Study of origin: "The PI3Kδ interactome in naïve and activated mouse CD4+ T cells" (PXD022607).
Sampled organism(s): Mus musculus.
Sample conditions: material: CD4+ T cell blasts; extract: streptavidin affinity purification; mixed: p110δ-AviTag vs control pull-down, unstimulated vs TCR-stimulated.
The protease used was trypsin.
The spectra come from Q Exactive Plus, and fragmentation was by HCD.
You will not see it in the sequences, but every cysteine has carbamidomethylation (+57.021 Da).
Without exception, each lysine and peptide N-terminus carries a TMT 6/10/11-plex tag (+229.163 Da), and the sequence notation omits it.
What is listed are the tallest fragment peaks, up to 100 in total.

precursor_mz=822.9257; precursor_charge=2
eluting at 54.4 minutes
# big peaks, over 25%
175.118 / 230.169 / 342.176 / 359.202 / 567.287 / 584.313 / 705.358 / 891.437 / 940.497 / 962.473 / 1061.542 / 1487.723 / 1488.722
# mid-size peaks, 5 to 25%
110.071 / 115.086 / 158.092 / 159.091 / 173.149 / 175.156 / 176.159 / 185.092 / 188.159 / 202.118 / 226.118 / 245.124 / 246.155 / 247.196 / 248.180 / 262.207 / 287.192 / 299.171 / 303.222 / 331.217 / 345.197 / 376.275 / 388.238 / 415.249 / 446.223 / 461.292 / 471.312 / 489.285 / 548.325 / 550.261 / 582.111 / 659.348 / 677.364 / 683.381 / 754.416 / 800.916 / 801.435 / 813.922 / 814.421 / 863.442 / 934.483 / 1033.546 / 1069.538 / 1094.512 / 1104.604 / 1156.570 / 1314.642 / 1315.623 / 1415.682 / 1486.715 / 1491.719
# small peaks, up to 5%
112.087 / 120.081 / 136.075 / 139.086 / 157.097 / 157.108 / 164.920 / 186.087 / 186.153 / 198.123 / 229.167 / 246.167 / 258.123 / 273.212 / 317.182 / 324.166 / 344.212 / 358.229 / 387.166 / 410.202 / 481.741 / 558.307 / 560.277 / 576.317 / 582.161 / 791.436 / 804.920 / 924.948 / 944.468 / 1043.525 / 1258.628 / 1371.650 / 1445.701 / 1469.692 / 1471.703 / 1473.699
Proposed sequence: TGTSEWAVPQPSR
Estimated confidence: 0.99
Modified residues: only the fixed ones
Theoretical neutral mass: 1643.8470 Da
Cleavages seen: 10 of 12
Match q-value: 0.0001
Neutral mass: 1643.837 Da
Order not shown by the fragments: P9-Q10, P11-S12
Assignments:
m/z 175.12: y1 +R
m/z 359.20: y3 +PS
m/z 584.31: y5 +PQ
m/z 683.38: y6 +V
m/z 754.42: y7 +A
m/z 940.50: y8 +W
m/z 1069.54: y9 +E
m/z 1156.57: y10 +S
m/z 1314.64: y12 +GT
m/z 331.22: b1 +T
m/z 388.24: b2 +G
m/z 489.29: b3 +T
m/z 576.32: b4 +S
m/z 705.36: b5 +E
m/z 891.44: b6 +W
m/z 962.47: b7 +A
m/z 1061.54: b8 +V
m/z 157.11: y1-H2O
m/z 158.09: y1-NH3
m/z 245.12: y2-NH3
m/z 342.18: y3-NH3
m/z 567.29: y5-NH3
m/z 558.31: b4-H2O
m/z 944.47: b7-H2O
m/z 1043.53: b8-H2O
m/z 303.22: a1
m/z 461.29: a3
m/z 548.33: a4
m/z 677.36: a5
m/z 863.44: a6
m/z 934.48: a7
m/z 1033.55: a8
m/z 813.92: precursor-H2O++
m/z 814.42: precursor-NH3++
m/z 157.10: internal PS-CO
m/z 185.09: internal PS
m/z 198.12: internal PQ-CO
m/z 226.12: internal PQ
m/z 258.12: internal WA
m/z 387.17: internal EWA
m/z 410.20: internal PQPS
m/z 112.09: imm(R-NH3)
m/z 159.09: imm(W)
m/z 230.17: intact tag